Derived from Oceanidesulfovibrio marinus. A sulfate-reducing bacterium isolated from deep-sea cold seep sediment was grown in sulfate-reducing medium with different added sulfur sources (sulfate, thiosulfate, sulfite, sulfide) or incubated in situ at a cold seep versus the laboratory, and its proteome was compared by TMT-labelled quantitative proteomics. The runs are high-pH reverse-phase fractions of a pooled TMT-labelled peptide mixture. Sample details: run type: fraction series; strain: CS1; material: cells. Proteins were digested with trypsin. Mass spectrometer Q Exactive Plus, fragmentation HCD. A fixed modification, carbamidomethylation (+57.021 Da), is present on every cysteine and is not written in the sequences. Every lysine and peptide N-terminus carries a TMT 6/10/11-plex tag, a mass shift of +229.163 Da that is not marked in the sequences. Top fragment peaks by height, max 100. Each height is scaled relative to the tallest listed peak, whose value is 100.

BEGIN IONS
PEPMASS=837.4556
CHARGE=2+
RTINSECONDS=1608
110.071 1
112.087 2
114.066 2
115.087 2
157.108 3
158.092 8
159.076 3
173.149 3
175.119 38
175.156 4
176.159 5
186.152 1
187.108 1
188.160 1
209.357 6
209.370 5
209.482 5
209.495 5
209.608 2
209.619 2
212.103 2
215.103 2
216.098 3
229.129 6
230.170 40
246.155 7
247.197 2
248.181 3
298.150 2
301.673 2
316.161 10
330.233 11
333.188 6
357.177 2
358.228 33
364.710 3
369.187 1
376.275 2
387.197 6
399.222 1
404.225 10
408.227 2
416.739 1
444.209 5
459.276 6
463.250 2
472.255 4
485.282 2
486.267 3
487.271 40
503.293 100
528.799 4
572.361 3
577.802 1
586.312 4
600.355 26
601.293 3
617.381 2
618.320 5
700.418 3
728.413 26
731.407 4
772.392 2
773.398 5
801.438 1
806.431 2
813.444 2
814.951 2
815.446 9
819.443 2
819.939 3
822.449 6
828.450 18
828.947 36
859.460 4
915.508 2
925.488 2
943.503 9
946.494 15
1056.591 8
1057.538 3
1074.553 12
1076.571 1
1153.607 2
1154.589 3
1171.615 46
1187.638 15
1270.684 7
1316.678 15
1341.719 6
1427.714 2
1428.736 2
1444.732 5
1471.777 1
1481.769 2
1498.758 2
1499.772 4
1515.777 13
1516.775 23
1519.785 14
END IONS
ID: QELQSQLDVASAR
Confidence in the match: confident, 99%
Modified residues: only the fixed ones; Precursor mass error: +1.2 ppm; Order not shown by the fragments: none
Labelled peaks:
* 175.119 = y1
* 246.155 = y2
* 333.188 = y3
* 404.225 = y4
* 503.293 = y5
* 618.320 = y6
* 731.407 = y7
* 859.460 = y8
* 946.494 = y9
* 1074.553 = y10
* 1187.638 = y11
* 1316.678 = y12
* 358.228 = b1
* 487.271 = b2
* 600.355 = b3
* 728.413 = b4
* 815.446 = b5
* 943.503 = b6
* 1056.591 = b7
* 1171.615 = b8
* 1270.684 = b9
* 1341.719 = b10
* 157.108 = y1-H2O
* 158.092 = y1-NH3
* 229.129 = y2-NH3
* 316.161 = y3-NH3
* 387.197 = y4-NH3
* 485.282 = y5-H2O
* 486.267 = y5-NH3
* 601.293 = y6-NH3
* 925.488 = b6-H2O
* 1153.607 = b8-H2O
* 1154.589 = b8-NH3
* 1481.769 = b12-H2O
* 330.233 = a1
* 459.276 = a2
* 572.361 = a3
* 700.418 = a4
* 915.508 = a6
* 828.450 = precursor-H2O^2
* 828.947 = precursor-NH3^2
* 159.076 = internal-AS
* 187.108 = internal-DV-CO
* 215.103 = internal-DV
* 216.098 = internal-QS
* 357.177 = internal-QLD
* 399.222 = internal-LDVA
* 444.209 = internal-SQLD
* 112.087 = R-NH3 immonium
* 230.170 = tag ion